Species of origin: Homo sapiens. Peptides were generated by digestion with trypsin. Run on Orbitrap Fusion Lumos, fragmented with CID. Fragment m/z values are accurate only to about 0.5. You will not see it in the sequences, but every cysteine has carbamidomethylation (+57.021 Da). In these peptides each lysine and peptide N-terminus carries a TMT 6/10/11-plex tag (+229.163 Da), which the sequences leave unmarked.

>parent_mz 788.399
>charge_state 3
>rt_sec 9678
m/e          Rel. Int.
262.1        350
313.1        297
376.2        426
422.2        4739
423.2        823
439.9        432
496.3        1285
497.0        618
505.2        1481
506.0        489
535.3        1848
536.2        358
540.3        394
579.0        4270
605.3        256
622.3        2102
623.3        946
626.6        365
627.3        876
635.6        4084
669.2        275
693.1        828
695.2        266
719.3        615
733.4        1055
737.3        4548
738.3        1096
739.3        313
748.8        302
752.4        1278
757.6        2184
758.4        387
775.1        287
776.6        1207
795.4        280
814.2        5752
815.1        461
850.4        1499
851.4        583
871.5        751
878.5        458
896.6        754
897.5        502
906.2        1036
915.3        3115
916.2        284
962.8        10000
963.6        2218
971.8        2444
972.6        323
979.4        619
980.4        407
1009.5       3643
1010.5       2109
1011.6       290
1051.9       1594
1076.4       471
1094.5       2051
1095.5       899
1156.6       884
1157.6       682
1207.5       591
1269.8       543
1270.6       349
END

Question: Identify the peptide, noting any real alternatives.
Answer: FYSPATIFIDEIDSICSR (firm)

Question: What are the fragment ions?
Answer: y2 = 262.1, y3 = 422.2, y3 isotope = 423.2, y4 = 535.3, y4 isotope = 536.2, b2 = 540.3, b8^2+ = 579.0, y5-NH3 = 605.3, y5 = 622.3, y5 isotope = 623.3, b3 = 627.3, b9^2+ = 635.6, b10^2+ = 693.1, y6-H2O = 719.3, y6 = 737.3, y6 isotope = 738.3, b11^2+ = 757.6, b5 = 795.4, b12^2+ = 814.2, y7 = 850.4, y7 isotope = 851.4, b13^2+ = 871.5, b6-H2O = 878.5, b6 = 896.6, b6 isotope = 897.5, b14-H2O^2+ = 906.2, b14^2+ = 915.3, b15-H2O^2+ = 962.8, b15^2+ = 971.8, y8 = 979.4, y8 isotope = 980.4, b7 = 1009.5, b7 isotope = 1010.5, b16^2+ = 1051.9, y9 = 1094.5, y9 isotope = 1095.5, b8 = 1156.6, b8 isotope = 1157.6, y10 = 1207.5, b9 = 1269.8, b9 isotope = 1270.6

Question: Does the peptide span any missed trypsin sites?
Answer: No missed sites.

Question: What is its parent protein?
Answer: Katanin p60 ATPase-containing subunit A1 (KATNA1, O75449), residues 299 to 316.

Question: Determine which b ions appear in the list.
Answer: b2, b3, b5, b6, b7, b8, b9, b10, b11, b12, b13, b14, b15 and b16.

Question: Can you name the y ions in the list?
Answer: y2, y3, y4, y5, y6, y7, y8, y9 and y10.